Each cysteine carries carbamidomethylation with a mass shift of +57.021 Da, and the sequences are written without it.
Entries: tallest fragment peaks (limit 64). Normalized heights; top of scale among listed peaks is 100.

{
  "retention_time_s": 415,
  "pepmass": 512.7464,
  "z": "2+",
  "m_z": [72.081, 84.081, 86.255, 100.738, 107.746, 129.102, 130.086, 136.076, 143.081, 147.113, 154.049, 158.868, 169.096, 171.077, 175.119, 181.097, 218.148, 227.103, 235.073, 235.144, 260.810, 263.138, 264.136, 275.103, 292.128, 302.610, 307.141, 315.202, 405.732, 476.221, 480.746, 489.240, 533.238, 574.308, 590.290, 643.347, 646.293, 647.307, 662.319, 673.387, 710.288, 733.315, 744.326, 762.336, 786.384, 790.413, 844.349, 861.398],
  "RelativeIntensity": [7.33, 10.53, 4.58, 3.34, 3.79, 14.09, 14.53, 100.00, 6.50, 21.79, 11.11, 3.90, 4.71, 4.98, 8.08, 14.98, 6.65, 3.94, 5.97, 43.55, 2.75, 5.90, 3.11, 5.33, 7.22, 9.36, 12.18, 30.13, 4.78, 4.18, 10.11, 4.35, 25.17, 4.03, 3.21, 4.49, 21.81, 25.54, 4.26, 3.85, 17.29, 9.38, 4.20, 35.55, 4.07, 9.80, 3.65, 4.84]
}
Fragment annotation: y1+ = 147.113, y2+ = 218.148, y3+ = 315.202, y6+ = 643.347, y7+ = 790.413, b2+ = 235.073, b6+ = 710.288, y1-H2O+ = 129.102, y1-NH3+ = 130.086, b2-CH4SO+ = 171.077, b6-CH4SO+ = 646.293, prec-CH4SO++ = 480.746, immonium K-NH3 = 84.081
Peptide matches: {"SM(ox)FGRDPAK": "99%"}
Modified residues: oxidation on M2
Calculated mass: 1023.4808 Da
Precursor mass error: -2.5 ppm
Share of listed intensity explained: 30%
Backbone bonds with an ion: 5 of 8
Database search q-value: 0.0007

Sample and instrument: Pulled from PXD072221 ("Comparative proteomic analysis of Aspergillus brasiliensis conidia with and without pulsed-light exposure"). Sample species: Aspergillus brasiliensis CBS 101740. The sample: strain: CBS 101740; material: conidia; treatment: untreated control; dose: 0 J/cm2. Peptides were produced with trypsin as the protease. The data come from Q Exactive HF.